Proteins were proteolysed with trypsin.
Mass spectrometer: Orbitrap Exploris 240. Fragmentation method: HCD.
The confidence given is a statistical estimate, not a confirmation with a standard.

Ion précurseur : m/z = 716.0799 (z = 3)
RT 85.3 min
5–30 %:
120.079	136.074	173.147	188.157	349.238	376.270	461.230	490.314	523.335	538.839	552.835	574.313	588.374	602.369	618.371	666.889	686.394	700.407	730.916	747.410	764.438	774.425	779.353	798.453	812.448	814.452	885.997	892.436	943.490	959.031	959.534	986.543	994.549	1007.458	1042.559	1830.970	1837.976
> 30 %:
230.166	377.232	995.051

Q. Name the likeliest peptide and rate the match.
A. [TMT6plex]-FLQEK[TMT6plex]VEQYFK[TMT6plex] (very strong)

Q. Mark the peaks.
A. {"imm F": 120.079, "imm Y": 136.074, "intact tag": 230.166, "a1": 349.238, "y1": 376.270, "b1": 377.232, "b2": 490.314, "y2": 523.335, "b5++": 552.835, "b6++": 602.369, "b3": 618.371, "b7++": 666.889, "y3": 686.394, "y7++": 700.407, "b8++": 730.916, "b4": 747.410, "b9++": 812.448, "y4": 814.452, "y5": 943.490, "y6": 1042.559}

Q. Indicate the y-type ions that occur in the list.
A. y1, y2, y3, y4, y5, y6 and y7.

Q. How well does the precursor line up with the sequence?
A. The error is -12.3 ppm relative to the theoretical m/z of 716.0887.